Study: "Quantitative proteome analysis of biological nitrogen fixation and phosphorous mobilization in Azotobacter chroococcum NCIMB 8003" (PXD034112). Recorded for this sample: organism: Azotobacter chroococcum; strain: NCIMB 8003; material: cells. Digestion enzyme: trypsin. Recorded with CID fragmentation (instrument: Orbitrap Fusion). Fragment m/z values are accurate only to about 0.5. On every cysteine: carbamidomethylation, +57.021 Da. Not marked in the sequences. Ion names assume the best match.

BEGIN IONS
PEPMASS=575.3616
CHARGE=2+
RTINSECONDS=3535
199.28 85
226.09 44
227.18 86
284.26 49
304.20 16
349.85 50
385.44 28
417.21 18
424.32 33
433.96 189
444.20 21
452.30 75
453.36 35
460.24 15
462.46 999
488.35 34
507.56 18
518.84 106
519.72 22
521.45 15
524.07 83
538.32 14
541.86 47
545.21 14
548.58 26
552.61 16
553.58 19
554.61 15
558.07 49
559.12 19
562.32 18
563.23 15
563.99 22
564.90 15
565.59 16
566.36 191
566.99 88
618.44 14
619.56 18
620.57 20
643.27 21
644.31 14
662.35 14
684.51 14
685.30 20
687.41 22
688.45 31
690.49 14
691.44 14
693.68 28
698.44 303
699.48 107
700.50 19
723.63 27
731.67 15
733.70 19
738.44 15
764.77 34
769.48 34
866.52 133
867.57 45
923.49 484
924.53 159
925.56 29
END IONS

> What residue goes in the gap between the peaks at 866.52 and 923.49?
Gap 56.97: glycine (G), residue mass 57.02.

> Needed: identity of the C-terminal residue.
Arginine (R).

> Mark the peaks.
| m/z | ion |
|---|---|
| 199.28 | a2 |
| 227.18 | b2 |
| 284.26 | b3 |
| 349.85 | y6++ |
| 385.44 | y7++ |
| 424.32 | a5 |
| 433.96 | y8++ |
| 452.30 | b5 |
| 462.46 | y9++ |
| 488.35 | y4 |
| 518.84 | y10++ |
| 566.36 | prec-H2O++ |
| 698.44 | y6 |
| 699.48 | y6 iso1 |
| 769.48 | y7 |
| 866.52 | y8 |
| 867.57 | y8 iso1 |
| 923.49 | y9 |
| 924.53 | y9 iso1 |

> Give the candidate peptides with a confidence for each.
LLGPAPLALER [99%]

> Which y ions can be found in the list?
y4, y6, y7, y8, y9 and y10.